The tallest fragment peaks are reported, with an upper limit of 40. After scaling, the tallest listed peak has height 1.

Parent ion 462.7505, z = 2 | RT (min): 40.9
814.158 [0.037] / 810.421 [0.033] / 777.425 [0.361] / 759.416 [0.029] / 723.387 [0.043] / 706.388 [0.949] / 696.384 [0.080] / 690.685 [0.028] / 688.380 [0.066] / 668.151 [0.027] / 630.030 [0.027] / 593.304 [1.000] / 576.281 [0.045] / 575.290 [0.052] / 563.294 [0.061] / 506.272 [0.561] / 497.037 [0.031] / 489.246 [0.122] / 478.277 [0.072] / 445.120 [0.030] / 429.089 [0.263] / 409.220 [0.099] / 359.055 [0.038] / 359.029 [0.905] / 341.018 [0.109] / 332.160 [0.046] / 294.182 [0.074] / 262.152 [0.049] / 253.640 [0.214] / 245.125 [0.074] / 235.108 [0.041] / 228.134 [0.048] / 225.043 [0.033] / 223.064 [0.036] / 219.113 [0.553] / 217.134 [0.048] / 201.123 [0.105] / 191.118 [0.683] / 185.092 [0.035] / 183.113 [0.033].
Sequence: FAISPFSR
Match confidence: 0.99
Chemical formula: C44H65N11O11 | Error: -0.1 ppm | Intensity explained: 72% | Bonds covered: 6 of 7 | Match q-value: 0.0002 | Neutral mass: 923.486 Da | Order not fixed by the main ion series: S7-R8
Marked peaks: 262.15 [y2], 409.22 [y3], 506.27 [y4], 253.64 [y4 2+], 593.30 [y5], 706.39 [y6], 777.43 [y7], 219.11 [b2], 245.13 [y2-NH3], 489.25 [y4-NH3], 575.29 [y5-H2O], 576.28 [y5-NH3], 688.38 [y6-H2O], 759.42 [y7-H2O], 191.12 [a2], 183.11 [internal IS-H2O], 185.09 [internal SP], 201.12 [internal IS], 235.11 [internal FS], 332.16 [internal SPF]

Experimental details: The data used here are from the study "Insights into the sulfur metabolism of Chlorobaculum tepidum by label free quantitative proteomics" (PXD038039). The specimen is from Chlorobaculum tepidum TLS. Sample conditions: material: extracellular sulfur globules; time: 20 hours post incubation. Protease used: trypsin. Fragmentation type: HCD.